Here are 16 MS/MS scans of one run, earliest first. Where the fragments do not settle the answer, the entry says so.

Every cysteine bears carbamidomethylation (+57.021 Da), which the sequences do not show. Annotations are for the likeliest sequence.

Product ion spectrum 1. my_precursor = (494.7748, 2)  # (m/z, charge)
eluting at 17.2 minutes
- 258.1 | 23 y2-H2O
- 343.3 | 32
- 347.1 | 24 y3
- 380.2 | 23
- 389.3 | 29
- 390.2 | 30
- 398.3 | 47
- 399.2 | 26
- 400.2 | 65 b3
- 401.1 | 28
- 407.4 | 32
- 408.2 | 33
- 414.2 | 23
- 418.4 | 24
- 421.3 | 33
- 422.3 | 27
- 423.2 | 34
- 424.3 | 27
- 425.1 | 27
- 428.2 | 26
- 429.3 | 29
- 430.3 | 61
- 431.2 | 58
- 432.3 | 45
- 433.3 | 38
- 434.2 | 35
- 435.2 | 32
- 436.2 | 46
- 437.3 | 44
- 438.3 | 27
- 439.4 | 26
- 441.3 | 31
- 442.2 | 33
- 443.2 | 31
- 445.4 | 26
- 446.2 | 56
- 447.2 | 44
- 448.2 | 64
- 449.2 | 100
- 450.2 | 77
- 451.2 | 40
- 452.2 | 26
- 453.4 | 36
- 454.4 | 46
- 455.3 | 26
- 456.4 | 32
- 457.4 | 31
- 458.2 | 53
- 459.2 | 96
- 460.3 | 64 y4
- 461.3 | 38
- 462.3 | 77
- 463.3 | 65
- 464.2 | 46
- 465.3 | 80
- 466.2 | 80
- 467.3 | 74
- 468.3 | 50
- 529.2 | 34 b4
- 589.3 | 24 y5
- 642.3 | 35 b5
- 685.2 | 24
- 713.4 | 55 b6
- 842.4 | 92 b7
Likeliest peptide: RKDEIAEK, moderate, 70%

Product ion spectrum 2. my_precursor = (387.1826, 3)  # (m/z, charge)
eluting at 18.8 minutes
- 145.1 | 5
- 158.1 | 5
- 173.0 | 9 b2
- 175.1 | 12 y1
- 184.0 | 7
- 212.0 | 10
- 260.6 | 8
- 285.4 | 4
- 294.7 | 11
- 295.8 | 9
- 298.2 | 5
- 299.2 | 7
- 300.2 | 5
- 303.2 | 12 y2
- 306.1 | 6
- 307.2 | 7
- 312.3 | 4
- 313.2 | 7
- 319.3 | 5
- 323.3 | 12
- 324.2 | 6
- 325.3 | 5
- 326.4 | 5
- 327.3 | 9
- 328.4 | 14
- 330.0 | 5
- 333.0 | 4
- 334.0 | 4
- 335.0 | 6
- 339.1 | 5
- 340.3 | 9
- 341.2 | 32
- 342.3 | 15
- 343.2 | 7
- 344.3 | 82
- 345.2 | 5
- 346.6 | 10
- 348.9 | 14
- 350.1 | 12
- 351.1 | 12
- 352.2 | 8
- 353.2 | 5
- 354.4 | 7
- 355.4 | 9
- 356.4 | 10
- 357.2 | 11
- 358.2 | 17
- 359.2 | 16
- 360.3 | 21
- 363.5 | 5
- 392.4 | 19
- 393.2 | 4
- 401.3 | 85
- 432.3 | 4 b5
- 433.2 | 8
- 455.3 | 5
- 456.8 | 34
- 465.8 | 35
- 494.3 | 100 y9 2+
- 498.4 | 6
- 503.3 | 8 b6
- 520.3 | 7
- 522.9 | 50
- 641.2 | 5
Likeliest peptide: TADSGAPEQQR, moderate, 70%

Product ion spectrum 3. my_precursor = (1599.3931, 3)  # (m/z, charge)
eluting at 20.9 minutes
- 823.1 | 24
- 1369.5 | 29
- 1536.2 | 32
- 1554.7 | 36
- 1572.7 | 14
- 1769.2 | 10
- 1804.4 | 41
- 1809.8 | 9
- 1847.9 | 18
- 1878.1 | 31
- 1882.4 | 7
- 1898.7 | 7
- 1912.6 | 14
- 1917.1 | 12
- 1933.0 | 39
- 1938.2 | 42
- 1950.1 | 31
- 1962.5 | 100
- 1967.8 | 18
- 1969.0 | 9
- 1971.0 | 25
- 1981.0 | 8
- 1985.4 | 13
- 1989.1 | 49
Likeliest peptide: no confident match

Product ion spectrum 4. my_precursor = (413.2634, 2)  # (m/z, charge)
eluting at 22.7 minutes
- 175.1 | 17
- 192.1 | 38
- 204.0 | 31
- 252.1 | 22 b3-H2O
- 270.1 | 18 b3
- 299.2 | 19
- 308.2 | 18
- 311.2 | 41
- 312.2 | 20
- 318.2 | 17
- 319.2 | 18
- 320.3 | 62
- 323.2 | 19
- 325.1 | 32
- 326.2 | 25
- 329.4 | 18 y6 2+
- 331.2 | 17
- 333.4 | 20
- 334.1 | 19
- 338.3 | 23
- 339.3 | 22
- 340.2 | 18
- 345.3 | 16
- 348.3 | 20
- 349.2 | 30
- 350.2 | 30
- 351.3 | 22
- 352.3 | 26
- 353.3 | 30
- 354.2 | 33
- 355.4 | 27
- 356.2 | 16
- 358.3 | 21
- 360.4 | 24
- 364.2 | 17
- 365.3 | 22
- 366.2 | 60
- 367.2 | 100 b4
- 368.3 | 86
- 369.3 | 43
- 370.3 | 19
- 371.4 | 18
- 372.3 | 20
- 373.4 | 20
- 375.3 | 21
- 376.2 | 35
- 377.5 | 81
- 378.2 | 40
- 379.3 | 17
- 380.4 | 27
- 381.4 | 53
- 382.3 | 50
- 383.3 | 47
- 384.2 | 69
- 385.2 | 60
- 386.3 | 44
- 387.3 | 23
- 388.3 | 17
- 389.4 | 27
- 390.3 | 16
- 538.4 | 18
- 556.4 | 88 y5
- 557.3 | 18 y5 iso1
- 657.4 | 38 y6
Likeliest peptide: APTPALKK, high, 85%
Elemental formula: C38H68N10O10
Precursor error: +0.3 ppm

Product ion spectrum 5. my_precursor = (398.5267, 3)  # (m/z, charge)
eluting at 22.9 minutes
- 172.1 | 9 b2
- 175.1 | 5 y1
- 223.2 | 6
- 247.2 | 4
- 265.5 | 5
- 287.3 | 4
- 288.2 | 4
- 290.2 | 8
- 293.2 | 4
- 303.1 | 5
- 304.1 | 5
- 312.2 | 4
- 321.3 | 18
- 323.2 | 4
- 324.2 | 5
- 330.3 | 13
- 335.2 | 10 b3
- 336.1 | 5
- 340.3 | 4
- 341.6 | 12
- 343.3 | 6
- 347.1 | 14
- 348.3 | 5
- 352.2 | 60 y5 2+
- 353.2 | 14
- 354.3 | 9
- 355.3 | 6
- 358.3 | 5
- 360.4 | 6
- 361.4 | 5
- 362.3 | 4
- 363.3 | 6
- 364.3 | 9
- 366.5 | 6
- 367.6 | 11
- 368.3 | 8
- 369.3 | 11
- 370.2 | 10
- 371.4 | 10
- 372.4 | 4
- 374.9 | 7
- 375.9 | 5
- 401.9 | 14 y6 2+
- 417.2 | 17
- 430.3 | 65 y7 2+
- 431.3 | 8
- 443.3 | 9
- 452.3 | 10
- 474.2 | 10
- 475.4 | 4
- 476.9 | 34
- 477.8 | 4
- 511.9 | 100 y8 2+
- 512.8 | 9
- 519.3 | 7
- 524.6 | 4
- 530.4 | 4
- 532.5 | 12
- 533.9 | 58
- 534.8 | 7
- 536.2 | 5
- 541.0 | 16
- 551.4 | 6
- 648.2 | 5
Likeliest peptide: GNYGVEENRR, high, 95%
Elemental formula: C48H76N18O18
Precursor error: -0.2 ppm
Species: Trypanosoma cruzi

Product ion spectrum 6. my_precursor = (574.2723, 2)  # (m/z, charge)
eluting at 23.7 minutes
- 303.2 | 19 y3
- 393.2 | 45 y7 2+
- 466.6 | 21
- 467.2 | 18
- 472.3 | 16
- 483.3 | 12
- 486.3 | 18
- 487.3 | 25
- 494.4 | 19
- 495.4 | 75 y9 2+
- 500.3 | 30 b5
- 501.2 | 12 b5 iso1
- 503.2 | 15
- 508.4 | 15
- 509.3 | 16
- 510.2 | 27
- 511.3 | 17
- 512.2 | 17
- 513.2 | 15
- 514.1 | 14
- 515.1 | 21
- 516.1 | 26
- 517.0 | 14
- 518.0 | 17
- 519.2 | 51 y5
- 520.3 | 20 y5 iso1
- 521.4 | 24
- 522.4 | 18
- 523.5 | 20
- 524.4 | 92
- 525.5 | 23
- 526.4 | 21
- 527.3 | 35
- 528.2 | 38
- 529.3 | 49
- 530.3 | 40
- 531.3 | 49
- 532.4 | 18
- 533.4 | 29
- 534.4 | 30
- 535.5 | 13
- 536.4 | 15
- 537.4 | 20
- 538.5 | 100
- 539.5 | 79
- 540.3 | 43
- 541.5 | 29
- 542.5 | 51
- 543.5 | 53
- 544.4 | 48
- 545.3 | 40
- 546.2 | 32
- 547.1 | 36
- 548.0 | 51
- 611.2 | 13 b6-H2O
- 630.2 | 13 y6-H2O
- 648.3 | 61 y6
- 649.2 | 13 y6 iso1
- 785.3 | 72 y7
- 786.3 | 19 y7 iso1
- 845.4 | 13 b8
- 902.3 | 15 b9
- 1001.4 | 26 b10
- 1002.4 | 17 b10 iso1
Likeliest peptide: ASGFHESEGVK, very high, 99%
Elemental formula: C49H74N14O18
Precursor error: -0.4 ppm
Species: Trypanosoma cruzi

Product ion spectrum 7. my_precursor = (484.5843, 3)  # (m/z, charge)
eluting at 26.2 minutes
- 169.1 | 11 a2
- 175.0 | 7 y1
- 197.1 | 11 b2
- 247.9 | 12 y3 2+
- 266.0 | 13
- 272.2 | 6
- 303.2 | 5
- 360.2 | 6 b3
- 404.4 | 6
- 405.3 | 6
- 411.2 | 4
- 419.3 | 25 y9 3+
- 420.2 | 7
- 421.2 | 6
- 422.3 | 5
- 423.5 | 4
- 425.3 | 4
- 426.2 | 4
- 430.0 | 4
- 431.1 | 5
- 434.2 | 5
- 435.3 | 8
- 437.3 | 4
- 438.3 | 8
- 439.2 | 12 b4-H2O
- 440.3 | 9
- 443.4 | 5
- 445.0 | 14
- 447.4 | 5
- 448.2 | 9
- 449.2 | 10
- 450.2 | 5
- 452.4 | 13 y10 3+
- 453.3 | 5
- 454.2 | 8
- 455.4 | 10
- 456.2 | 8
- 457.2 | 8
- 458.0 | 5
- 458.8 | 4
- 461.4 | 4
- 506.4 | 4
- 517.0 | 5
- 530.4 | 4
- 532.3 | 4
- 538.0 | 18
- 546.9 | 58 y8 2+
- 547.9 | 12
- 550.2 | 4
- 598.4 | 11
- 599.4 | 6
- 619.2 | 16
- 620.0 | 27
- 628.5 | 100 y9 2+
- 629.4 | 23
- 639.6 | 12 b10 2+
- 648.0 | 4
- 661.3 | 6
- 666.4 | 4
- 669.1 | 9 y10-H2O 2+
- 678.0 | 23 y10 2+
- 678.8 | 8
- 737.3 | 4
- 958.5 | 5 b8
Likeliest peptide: PVYPSREEYRR, high, 90%
Elemental formula: C64H98N20O19
Precursor error: -0.4 ppm

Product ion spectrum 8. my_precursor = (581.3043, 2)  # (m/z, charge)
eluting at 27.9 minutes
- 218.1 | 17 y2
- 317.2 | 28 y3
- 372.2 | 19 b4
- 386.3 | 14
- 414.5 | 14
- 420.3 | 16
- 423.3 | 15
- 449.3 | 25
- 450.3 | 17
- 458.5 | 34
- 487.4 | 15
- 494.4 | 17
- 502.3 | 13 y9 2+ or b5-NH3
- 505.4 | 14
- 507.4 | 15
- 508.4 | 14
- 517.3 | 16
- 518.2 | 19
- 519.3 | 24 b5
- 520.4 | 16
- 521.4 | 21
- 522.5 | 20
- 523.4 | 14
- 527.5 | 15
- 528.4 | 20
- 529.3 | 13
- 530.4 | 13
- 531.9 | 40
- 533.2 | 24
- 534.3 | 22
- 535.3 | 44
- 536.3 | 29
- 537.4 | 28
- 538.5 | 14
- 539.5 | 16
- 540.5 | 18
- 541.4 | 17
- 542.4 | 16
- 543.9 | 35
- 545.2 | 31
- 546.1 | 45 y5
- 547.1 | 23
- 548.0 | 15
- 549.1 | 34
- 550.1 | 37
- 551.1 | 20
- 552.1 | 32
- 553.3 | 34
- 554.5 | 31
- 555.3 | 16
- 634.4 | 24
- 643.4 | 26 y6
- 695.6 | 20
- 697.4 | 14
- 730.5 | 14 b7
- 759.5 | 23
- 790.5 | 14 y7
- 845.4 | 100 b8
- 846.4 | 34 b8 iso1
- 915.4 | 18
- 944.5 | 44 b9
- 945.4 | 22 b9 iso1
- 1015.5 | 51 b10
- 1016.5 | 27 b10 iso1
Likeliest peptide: SAGRFPNDVAK, very high, 99%
Elemental formula: C50H80N16O16
Precursor error: +0.2 ppm

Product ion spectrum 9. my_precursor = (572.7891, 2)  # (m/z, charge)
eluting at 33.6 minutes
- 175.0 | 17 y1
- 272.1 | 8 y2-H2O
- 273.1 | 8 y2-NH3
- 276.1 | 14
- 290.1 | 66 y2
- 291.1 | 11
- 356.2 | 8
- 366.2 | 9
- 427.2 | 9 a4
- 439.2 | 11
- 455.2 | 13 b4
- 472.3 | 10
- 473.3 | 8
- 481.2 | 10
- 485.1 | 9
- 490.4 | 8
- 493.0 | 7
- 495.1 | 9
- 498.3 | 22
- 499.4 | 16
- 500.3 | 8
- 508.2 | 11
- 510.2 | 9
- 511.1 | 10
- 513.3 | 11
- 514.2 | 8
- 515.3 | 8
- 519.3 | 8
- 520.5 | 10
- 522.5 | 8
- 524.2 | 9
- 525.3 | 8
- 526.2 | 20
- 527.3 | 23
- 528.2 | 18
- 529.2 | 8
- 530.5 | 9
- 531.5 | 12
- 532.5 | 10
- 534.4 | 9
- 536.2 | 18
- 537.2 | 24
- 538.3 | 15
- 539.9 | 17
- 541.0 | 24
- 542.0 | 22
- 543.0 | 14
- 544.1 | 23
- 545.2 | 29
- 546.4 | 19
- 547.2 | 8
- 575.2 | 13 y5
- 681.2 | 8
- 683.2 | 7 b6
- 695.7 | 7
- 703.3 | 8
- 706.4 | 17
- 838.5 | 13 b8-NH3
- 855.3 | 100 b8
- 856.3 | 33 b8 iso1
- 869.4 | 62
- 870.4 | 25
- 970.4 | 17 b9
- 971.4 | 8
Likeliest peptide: RNALDLGDDR, high, 90%
Elemental formula: C45H77N17O18
Precursor error: +0.3 ppm

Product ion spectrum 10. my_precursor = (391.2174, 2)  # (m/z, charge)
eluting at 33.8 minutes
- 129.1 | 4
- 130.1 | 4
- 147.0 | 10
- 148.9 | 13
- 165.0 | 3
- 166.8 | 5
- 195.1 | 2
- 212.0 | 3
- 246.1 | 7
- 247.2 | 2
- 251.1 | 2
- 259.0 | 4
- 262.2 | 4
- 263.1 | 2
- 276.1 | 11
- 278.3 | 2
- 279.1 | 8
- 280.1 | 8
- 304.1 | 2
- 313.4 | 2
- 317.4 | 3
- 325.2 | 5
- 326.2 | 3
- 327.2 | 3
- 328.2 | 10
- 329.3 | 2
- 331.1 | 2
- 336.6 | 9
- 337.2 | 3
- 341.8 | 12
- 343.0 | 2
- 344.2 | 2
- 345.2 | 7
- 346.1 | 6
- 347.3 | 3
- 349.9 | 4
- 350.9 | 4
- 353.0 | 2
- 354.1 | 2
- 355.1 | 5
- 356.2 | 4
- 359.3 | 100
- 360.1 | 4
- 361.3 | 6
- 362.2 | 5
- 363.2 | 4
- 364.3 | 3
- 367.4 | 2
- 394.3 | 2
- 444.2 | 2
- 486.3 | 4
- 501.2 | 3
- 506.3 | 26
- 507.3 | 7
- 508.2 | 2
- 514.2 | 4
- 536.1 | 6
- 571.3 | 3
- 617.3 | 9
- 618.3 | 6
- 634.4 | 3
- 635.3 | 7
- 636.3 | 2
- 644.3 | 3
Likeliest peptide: unassigned

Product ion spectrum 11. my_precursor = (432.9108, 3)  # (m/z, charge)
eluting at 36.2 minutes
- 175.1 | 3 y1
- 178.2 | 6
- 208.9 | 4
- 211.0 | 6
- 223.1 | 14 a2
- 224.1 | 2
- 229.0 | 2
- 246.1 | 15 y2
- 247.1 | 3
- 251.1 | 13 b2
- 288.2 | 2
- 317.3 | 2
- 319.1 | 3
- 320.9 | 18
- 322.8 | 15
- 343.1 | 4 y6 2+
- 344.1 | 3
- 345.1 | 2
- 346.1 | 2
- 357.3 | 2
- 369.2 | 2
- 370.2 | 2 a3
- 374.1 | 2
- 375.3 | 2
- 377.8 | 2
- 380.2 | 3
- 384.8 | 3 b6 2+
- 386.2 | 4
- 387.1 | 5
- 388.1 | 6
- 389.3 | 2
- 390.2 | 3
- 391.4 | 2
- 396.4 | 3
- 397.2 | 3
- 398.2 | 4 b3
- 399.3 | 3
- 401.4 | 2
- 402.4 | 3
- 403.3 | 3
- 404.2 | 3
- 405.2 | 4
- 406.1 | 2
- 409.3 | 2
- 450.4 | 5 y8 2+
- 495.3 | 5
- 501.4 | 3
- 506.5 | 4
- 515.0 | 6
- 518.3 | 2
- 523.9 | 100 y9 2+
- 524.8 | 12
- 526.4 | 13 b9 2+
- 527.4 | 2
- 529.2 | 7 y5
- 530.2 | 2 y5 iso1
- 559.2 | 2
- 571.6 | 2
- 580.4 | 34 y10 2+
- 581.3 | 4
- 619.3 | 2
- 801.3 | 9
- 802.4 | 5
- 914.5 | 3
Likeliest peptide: HIFTLRPGEAR, very high, 99%
Elemental formula: C58H93N19O15
Precursor error: +0.6 ppm
Species: Trypanosoma cruzi

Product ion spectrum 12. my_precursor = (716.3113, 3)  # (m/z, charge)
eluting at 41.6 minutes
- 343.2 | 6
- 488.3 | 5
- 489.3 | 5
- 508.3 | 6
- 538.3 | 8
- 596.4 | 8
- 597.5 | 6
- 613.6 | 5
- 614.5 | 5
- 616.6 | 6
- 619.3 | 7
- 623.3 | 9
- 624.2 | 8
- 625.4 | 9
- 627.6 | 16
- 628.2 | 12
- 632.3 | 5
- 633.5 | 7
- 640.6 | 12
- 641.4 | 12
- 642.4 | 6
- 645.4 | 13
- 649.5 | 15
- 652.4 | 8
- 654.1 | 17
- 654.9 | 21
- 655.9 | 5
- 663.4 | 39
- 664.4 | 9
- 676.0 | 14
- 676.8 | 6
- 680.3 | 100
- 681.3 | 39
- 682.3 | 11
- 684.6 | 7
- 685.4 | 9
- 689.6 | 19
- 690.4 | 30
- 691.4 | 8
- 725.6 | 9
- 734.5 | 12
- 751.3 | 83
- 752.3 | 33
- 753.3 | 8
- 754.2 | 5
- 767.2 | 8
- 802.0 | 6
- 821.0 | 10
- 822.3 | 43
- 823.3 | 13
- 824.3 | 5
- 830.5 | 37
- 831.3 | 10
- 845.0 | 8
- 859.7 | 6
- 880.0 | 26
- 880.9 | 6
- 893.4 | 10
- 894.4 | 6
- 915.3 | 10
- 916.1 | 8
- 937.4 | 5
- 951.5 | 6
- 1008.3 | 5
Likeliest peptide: no reliable match

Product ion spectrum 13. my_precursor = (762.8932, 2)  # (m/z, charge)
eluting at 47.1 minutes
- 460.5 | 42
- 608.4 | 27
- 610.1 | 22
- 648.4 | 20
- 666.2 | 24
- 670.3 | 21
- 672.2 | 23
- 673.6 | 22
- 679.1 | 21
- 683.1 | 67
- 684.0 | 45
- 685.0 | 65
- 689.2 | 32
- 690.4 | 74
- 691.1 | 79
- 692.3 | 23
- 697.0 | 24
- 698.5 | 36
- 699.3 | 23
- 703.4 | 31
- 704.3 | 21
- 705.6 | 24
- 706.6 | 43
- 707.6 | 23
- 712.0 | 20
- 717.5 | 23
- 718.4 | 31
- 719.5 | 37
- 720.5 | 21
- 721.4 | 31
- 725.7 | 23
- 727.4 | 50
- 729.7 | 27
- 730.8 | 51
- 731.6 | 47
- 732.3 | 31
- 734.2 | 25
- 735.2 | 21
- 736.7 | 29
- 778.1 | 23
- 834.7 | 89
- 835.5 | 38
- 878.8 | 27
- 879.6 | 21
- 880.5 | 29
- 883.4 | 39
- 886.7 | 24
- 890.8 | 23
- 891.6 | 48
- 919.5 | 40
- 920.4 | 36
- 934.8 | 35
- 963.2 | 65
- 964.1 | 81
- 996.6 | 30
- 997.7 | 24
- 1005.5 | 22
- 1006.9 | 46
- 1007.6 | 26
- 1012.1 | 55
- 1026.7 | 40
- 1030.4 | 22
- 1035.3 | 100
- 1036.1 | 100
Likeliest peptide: not identified

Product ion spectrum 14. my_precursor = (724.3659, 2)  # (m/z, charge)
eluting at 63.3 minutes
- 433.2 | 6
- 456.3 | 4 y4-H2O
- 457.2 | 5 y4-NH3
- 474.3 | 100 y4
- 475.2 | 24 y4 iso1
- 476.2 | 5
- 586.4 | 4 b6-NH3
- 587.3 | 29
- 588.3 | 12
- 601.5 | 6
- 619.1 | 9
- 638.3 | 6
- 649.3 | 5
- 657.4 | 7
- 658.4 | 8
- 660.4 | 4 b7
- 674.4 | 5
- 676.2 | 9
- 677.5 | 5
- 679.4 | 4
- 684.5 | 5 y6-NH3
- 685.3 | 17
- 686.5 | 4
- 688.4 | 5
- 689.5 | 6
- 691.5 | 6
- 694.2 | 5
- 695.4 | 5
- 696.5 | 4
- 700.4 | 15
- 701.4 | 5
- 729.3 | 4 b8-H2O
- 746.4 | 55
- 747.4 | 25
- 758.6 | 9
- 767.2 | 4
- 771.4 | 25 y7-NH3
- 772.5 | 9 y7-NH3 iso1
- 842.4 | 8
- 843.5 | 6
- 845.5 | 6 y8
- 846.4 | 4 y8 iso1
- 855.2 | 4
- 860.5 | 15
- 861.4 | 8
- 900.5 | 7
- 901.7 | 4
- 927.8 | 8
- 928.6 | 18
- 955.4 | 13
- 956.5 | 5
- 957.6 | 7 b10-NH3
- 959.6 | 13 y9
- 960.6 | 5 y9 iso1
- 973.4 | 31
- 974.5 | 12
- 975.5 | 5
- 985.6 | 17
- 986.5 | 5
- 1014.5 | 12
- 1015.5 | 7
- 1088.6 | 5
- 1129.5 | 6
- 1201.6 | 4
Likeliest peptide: [+42.0106]-SSKSGNGSRAPTTR, low, 60%

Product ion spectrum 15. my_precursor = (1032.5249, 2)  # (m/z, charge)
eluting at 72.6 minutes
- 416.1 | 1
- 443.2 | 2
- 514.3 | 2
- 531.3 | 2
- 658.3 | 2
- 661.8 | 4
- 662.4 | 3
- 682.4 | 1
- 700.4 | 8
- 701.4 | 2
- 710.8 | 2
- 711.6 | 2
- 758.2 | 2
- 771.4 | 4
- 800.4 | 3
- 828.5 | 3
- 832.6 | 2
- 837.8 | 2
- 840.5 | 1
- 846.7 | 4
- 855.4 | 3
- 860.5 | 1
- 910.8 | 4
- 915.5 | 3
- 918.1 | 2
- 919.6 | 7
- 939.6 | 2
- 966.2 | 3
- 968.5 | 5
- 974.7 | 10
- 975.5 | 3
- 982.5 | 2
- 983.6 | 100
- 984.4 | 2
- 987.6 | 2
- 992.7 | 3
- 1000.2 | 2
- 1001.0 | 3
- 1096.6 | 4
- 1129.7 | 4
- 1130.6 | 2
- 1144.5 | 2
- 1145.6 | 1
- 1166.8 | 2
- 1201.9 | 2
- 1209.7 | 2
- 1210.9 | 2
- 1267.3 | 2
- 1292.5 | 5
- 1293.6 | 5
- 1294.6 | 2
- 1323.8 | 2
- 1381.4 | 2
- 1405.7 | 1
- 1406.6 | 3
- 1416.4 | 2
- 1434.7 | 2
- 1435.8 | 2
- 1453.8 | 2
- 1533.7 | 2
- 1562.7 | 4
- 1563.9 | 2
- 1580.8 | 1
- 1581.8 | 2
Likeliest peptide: unknown

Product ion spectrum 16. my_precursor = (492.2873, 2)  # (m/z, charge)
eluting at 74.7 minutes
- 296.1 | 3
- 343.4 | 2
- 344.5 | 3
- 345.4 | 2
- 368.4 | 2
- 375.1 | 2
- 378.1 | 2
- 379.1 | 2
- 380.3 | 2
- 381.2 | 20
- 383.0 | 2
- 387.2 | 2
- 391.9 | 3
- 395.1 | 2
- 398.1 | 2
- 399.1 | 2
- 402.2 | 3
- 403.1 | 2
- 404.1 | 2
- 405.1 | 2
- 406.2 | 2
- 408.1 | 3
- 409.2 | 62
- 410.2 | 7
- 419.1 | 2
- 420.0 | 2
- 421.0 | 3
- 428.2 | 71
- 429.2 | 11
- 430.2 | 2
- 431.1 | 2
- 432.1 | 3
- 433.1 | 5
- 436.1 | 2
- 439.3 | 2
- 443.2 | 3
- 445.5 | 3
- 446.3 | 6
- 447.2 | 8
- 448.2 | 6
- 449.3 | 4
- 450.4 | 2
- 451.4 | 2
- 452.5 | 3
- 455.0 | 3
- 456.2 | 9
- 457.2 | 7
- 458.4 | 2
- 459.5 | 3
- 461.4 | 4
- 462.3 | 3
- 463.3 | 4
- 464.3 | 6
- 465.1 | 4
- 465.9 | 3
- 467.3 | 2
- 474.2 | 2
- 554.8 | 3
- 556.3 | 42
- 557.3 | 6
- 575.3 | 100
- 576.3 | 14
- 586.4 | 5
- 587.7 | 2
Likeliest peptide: unidentified

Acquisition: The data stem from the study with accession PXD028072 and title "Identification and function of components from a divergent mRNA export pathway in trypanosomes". The sample under study is from Trypanosoma cruzi Dm28c. Sample details: strain: Dm28c; treatment: pull-down bait TcSub2. Enzymatic digestion was performed using trypsin. Mass spectrometer: LTQ Orbitrap XL ETD. Fragment tolerance: 0.5 m/z.